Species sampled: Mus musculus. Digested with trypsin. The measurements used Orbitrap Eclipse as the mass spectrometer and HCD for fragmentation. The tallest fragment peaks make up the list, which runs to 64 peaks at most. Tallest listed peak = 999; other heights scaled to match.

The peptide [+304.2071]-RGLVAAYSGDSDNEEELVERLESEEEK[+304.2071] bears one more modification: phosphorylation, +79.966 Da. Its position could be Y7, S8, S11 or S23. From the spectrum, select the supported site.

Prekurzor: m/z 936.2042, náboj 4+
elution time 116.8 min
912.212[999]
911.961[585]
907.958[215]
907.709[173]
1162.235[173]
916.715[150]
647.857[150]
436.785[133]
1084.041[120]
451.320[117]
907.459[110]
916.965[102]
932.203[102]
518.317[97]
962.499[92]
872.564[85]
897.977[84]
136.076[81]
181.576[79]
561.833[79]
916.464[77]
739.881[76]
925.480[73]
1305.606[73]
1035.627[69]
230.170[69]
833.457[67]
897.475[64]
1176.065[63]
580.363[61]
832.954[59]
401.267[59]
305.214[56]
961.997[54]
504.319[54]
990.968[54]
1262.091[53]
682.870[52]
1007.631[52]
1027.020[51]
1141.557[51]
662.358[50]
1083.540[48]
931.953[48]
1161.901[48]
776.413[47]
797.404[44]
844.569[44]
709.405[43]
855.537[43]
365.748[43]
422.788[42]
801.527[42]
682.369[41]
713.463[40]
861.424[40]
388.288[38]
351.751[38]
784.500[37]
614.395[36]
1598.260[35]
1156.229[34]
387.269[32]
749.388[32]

The residue carrying it is S11: [+304.2071]-RGLVAAYSGDS[+79.9663]DNEEELVERLESEEEK[+304.2071]. A fit to b8++ at 561.833 and b10++ at 647.857 is obtained with S11 and not with S8. What is seen for b7++ at 518.317, b8++ at 561.833 and b10++ at 647.857 fits S11 and does not fit Y7. The ion evidence from y11++ at 832.954, y12++ at 897.475 and y5 at 925.480 matches a modified S11 and not a modification on S23.

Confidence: 0.99
Fragment matches: y1 +K[+304.2071] (451.320) | y2 +E (580.363) | y3 +E (709.405) | y5 +SE (925.480) | y8++ +RLE (662.358) | y10++ +VE (776.413) | y11++ +L (832.954) | y12++ +E (897.475) | y13++ +E (961.997) | y15++ +NE (1083.540) | b4++ (365.748) | b5 +A (801.527) | b5++ (401.267) | b6 +A (872.564) | b6++ (436.785) | b7 +Y (1035.627) | b7++ (518.317) | b8++ +S (561.833) | b10++ +GD (647.857) | b3-NH3 (614.395) | b4-NH3 (713.463) | b5-NH3 (784.500) | b6-NH3 (855.537) | b11-H3PO4++ (682.369) | b12-H3PO4++ (739.881) | b14-H3PO4++ (861.424) | a6 (844.569) | a7 (1007.631) | precursor-NH3++++ (931.953) | immonium Y (136.076) | cleaved tag (305.214) | b11-H3PO4++ M+1 (682.870) | y11++ M+1 (833.457) | y12++ M+1 (897.977) | precursor-NH3++++ M+1 (932.203) | y13++ M+1 (962.499) | y15++ M+1 (1084.041)